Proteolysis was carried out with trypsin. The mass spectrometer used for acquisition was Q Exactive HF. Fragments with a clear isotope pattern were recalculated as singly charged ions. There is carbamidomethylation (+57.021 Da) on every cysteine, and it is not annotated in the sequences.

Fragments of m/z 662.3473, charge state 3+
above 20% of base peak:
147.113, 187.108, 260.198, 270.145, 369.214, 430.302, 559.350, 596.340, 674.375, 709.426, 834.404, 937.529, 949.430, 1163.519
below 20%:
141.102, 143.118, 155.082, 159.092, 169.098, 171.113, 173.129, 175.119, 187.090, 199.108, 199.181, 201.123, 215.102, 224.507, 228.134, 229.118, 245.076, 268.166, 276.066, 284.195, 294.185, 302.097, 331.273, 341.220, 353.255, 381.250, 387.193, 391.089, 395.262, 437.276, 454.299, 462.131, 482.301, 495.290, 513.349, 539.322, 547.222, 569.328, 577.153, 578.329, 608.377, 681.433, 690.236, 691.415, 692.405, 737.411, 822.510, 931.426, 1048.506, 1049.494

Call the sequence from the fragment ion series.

With a charge of 3+, the precursor at m/z 662.3473 amounts to 1984.020 Da as a neutral molecule.

y ladder (C-terminus first), start = water + proton (19.018):
y1 147.113: +128.095 = K
y2 260.198: +113.085 = L/I
y4 430.302: +170.104 = possibly A + V, or G + L/I
y5 559.350: +129.048 = E
y6 674.375: +115.025 = D
y7 834.404: +160.029 = C(+57.02)
y8 949.430: +115.026 = D
y9 1048.506: +99.076 = V
y10 1163.519: +115.013 = D
From the last y ion to the whole peptide (MH+): 821.51 = an open gap

b ladder (N-terminus first), start = proton (1.007):
b2 199.108: +198.101 = possibly P + T
b3 270.145: +71.037 = A
b4 369.214: +99.069 = V
b5 482.301: +113.087 = L/I
b6 539.322: +57.021 = G
b7 596.340: +57.018 = G
b8 709.426: +113.086 = L/I
b9 822.510: +113.084 = L/I
b10 937.529: +115.019 = D

The steps fix [198.101]AVLGGLLDVDCDE[170.104]LK, where a mass stands for residues that they leave open. Leu and Ile weigh the same, so both are written L.

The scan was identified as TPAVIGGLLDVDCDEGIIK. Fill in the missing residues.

TP accounts for the 198.101 gap (calc. 198.100).
GI accounts for the 170.104 gap (calc. 170.106).
Calculated mass 1984.019 Da; observed 1984.020 Da.

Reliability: 0.99
Fragment annotation: internal PA-CO 141.102 | y1 147.113 | internal PA 169.098 | a2 171.113 | internal DV-CO 187.108 | b2 199.108 | internal LD-CO 201.123 | internal DV 215.102 | internal IGG 228.134 | internal LD 229.118 | internal DE 245.076 | y2 260.198 | internal PAV 268.166 | b3 270.145 | internal DC 276.066 | internal AVI 284.195 | internal DEG 302.097 | a4 341.220 | b4 369.214 | internal PAVI 381.250 | y4 430.302 | internal CDEG 462.131 | b5 482.301 | internal PAVIGG 495.290 | b6 539.322 | y5 559.350 | b7-H2O 578.329 | b7 596.340 | y6 674.375 | a8 681.433 | b8-H2O 691.415 | b8 709.426 | b9 822.510 | y7 834.404 | y8-H2O 931.426 | b10 937.529 | y8 949.430 | y9 1048.506 | y10 1163.519